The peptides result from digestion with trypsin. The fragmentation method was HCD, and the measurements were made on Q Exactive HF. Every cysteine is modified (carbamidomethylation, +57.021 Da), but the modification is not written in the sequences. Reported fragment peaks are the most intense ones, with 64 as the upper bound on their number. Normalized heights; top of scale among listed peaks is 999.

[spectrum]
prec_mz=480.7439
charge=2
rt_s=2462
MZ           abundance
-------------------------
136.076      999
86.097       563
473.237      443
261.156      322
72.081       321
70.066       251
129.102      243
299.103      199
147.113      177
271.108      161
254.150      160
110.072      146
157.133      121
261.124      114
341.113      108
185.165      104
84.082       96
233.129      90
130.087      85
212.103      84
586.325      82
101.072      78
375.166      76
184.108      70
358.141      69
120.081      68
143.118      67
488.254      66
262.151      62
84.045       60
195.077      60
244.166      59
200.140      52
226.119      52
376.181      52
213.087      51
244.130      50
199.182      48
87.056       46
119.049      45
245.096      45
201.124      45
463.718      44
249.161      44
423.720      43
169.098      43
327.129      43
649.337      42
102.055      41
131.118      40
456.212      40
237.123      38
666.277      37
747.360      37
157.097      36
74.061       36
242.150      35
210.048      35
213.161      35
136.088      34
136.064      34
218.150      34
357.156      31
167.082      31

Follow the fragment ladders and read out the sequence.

The precursor m/z of 480.7439 at charge 2+ translates to a neutral mass of 959.473 Da.

In the y series, reading runs from the C-terminus and begins at water plus a proton (19.018):
y1 147.113: +128.095 = K
y2 261.156: +114.043 = N
y3 376.181: +115.025 = D
y4 473.237: +97.056 = P
y5 586.325: +113.088 = L/I
From the last y ion to the whole peptide (MH+): 374.16 = a gap that this step does not resolve

Start at 1.007 (a proton) and follow the b series from the N-terminus:
b2 212.103: +211.096 = a gap that fits N + P (order open)
b3 375.166: +163.063 = Y
b4 488.254: +113.088 = L/I

These steps get as far as [gap 211.096]YLPDNK, leaving the gaps open. Read L as L or I.

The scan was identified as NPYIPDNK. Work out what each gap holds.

- NP: calculated 211.096, observed 211.096
Peptide mass: 959.471 Da (calculated).

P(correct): 99%
Annotation: 70.066 = P immonium, 84.082 = K-NH3 immonium, 86.097 = L/I immonium, 87.056 = a1, 129.102 = y1-H2O, 130.087 = y1-NH3, 136.076 = Y immonium, 147.113 = y1, 184.108 = a2, 195.077 = b2-NH3, 212.103 = b2, 213.087 = PD internal, 233.129 = PY-CO internal, 237.123 = y4++, 244.130 = y2-NH3, 261.124 = PY internal, 261.156 = y2, 327.129 = PDN internal, 357.156 = b3-H2O, 358.141 = b3-NH3, 375.166 = b3, 376.181 = y3, 423.720 = y7++, 456.212 = y4-NH3, 473.237 = y4, 488.254 = b4, 586.325 = y5